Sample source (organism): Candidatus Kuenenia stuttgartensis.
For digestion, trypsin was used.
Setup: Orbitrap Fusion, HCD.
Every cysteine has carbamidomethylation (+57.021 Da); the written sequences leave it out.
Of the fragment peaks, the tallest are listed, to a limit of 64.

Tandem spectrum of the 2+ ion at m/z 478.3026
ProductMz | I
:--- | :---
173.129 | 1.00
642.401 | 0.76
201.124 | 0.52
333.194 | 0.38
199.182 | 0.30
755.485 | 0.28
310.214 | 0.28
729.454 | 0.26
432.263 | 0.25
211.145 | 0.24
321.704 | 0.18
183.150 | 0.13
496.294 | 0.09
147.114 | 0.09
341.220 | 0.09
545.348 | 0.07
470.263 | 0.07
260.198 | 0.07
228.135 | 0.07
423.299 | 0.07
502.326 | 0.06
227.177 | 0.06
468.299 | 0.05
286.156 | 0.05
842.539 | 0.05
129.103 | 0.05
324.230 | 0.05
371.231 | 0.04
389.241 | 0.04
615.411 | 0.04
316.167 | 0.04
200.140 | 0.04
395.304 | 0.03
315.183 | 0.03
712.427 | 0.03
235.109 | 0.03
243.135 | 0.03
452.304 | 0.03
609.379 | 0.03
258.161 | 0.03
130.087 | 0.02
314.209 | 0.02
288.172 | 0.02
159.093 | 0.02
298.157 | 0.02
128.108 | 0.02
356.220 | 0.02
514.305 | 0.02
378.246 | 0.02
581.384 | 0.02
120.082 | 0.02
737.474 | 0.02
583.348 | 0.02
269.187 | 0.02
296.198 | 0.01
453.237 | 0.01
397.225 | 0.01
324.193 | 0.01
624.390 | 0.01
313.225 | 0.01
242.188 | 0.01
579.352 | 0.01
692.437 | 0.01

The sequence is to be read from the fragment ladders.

Precursor neutral mass is 954.591 Da (m/z 478.3026, charge state 2+).

y series, C-terminal end first, starting from the mass of water plus a proton (19.018):
y1 147.114: +128.096 = K
y2 333.194: +186.080 = W
y3 432.263: +99.069 = V
y4 545.348: +113.085 = L/I
y5 642.401: +97.053 = P
y6 755.485: +113.084 = L/I
From the last y ion to the whole peptide (MH+): 200.11 = a gap, perhaps L/I + S, or T + V

b ions, from the N-terminus, starting at a proton (1.007):
b2 201.124: +200.117 = a gap, perhaps L/I + S, or T + V
b3 314.209: +113.085 = L/I

What the steps support is <200.117>LPLVWK; they leave the rest open. Leu and Ile weigh the same, so both are written L.

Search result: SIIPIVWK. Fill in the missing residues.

200.117: SI, 200.116 by calculation
The peptide's calculated mass is 954.590 Da.

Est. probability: 99%
Fragment ions: a2 at 173.13, y5 at 642.40, b2 at 201.12, y2 at 333.19, int. II-28 at 199.18, y6 at 755.49, int. PIV at 310.21, y3 at 432.26, int. IP at 211.15, y5^2+ at 321.70, int. IP-28 at 183.15, int. PIVW at 496.29, y1 at 147.11, y4 at 545.35, int. IPIV at 423.30, int. II at 227.18, int. VW at 286.16, y1-18 at 129.10, int. IIP at 324.23, y2-17 at 316.17, y2-18 at 315.18, int. VW-28 at 258.16, y1-17 at 130.09, b3 at 314.21, Imm-W at 159.09, y6^2+ at 378.25, b3-18 at 296.20